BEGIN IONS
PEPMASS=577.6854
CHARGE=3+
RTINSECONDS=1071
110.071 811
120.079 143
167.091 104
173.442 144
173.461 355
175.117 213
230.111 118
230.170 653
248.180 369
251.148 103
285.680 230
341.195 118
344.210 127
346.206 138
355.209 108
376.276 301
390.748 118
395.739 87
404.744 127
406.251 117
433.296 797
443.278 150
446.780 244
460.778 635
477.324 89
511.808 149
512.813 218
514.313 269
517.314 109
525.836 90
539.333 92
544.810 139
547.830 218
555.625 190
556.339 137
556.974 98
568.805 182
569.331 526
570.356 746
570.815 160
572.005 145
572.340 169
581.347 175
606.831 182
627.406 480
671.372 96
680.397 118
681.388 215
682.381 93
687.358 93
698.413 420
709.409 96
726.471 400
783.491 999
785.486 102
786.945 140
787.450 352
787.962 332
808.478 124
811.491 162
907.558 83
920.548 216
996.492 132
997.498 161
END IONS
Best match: (+229.16)-NVALVGHLQHGK(+229.16), probability 0.99
Molecular formula: C72[13C]8H133N21[15N]2O19
Precursor mass error: -0.8 ppm
Share of listed intensity explained: 57%
Cleavages seen: 11 of 11
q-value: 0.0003
Neutral mass: 1730.034 Da
Identified fragments:
m/z 376.276: y1
m/z 433.296: y2
m/z 570.356: y3
m/z 285.680: y3^2+
m/z 698.413: y4
m/z 811.491: y5
m/z 406.251: y5^2+
m/z 344.210: b1
m/z 443.278: b2
m/z 514.313: b3
m/z 627.406: b4
m/z 726.471: b5
m/z 783.491: b6
m/z 920.548: b7
m/z 460.778: b7^2+
m/z 517.314: b8^2+
m/z 581.347: b9^2+
m/z 680.397: y4-18
m/z 681.388: y4-17
m/z 341.195: y4-17^2+
m/z 572.340: b9-18^2+
m/z 572.005: prec-17^3+
m/z 251.148: internal HL
m/z 110.071: immonium H
m/z 230.170: tag ion

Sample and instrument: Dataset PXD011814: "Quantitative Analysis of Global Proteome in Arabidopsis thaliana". The sample derives from Arabidopsis thaliana. Quantitative proteomics of Arabidopsis thaliana seedlings comparing the gr1 mutant with wild type. Samples were TMT 6-plex labelled, pooled and fractionated by high pH reverse-phase HPLC, so each run is one fraction of the mixed sample. Conditions of this sample: material: seedling. Digested with trypsin. Fragmentation was carried out by HCD, with Q Exactive as the instrument.